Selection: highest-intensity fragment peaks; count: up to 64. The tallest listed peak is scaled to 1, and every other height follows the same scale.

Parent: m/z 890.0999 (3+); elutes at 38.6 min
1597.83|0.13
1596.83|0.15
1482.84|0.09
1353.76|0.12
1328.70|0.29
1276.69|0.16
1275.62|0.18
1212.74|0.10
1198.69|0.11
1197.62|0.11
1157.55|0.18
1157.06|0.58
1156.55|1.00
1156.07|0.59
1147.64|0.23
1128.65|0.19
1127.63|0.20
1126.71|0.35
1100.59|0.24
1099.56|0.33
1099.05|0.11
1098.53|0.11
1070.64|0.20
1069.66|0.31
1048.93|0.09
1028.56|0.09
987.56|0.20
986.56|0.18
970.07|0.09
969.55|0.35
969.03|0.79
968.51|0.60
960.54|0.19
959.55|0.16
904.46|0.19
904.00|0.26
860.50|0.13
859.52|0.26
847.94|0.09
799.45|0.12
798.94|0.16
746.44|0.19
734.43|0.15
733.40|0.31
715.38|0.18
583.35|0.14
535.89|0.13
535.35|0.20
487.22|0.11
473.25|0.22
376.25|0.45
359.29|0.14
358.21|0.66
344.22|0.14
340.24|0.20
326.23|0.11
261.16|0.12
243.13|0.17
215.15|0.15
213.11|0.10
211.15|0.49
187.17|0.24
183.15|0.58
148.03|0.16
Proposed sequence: TLEWLQHNETTKDPIEPYDPIE (near certain)
Formula: C120H178N28O41; Precursor mass error: +2.8 ppm; Intensity explained: 34%; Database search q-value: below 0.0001; Protein: Carbamoyl phosphate synthase arginine-specific large chain (Nmar_1085, A9A4K3); Species: Nitrosopumilus maritimus; Neutral mass: 2667.278 Da; Residues whose order the peaks leave open: T1-L2, W4-T11, K12-D13, P14-I15, P17-Y18
Assigned peaks: 148.03: y1; 187.17: a2; 215.15: b2; 243.13: y2-H2O; 261.16: y2; 326.23: b3-H2O; 340.24: y3-H2O; 344.22: b3; 358.21: y3; 359.29: y3 M+1; 473.25: y4; 715.38: y6-H2O; 733.40: y6; 734.43: y6 M+1; 798.94: b13 2+; 904.00: b15 2+; 959.55: b16-H2O 2+; 968.51: b16 2+; 1098.53: b18 2+; 1156.07: b19 2+; 1353.76: b11; 1596.83: b13; 1597.83: b13 M+1

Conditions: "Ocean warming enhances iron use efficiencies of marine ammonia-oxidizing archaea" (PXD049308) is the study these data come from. This sample is of Nitrosopumilus maritimus SCM1 origin. Sample details: strain: SCM1; material: whole cells; medium: trace metal clean medium with 1 mM ammonia. Proteins were digested with trypsin. Run on Orbitrap Fusion. The fragment scans are low resolution (about ±0.5 m/z).